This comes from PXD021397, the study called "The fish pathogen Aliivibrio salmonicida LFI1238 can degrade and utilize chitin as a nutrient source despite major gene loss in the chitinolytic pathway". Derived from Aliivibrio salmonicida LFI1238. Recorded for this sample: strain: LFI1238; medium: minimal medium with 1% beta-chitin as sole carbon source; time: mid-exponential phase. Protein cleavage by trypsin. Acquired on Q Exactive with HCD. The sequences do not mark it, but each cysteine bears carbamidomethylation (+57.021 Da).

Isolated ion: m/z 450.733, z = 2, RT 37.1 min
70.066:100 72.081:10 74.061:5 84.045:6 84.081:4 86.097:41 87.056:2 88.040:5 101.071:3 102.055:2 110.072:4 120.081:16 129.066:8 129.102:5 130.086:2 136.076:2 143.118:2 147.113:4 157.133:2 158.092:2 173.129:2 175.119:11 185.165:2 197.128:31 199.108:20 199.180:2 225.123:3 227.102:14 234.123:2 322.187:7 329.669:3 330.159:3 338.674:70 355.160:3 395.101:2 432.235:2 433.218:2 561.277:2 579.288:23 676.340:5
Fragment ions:
70.066 imm P
84.045 a1
86.097 imm L/I
101.071 imm Q
102.055 imm E
120.081 imm F
158.092 y1-NH3
175.119 y1
197.128 a2
199.108 internal-PE-CO
225.123 b2
227.102 internal-PE
322.187 y2
329.669 y5-H2O++
330.159 y5-NH3++
338.674 y5++
355.160 internal-PEQ
432.235 y3-H2O
433.218 y3-NH3
561.277 y4-H2O
676.340 y5
Candidates, best first:
1. (pyro)-QIPEQFR - 95%
Explained intensity: 80% | Cleavages seen: 3 of 6 | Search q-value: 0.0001 | Protein: peptidase Do (VSAL_I2667, B6ELY8) | Location: 65-71 | Order not shown by the fragments: Q1-I2, P3-Q5